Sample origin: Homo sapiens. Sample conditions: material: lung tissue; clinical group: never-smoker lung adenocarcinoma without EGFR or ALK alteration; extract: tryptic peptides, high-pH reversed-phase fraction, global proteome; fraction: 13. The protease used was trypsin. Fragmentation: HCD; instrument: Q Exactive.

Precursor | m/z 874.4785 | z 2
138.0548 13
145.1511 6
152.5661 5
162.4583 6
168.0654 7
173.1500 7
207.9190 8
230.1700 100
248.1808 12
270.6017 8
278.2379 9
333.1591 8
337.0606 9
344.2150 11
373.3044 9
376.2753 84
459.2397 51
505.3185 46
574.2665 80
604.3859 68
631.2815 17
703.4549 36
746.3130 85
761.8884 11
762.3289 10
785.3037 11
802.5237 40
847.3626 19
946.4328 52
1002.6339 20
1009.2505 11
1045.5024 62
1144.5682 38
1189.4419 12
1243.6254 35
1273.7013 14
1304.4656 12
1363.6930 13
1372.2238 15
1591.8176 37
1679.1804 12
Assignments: 376.28 [y1 +K(tmt)]; 505.32 [y2 +E]; 604.39 [y3 +V]; 703.45 [y4 +V]; 802.52 [y5 +V]; 1002.63 [y7 +TV]; 344.22 [b1 +(tmt)-N]; 459.24 [b2 +D]; 574.27 [b3 +D]; 631.28 [b4 +G]; 746.31 [b5 +D]; 847.36 [b6 +T]; 946.43 [b7 +V]; 1045.50 [b8 +V]; 1144.57 [b9 +V]; 1243.63 [b10 +V]; 230.17 [intact tag]
Likeliest peptide: (tmt)-NDDGDTVVVVEK(tmt) (confidence 0.99)
Precursor mass error: +1.1 ppm
Share of listed intensity explained: 76%
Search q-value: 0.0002
Source protein: Syntaxin-2 (STX2, P32856)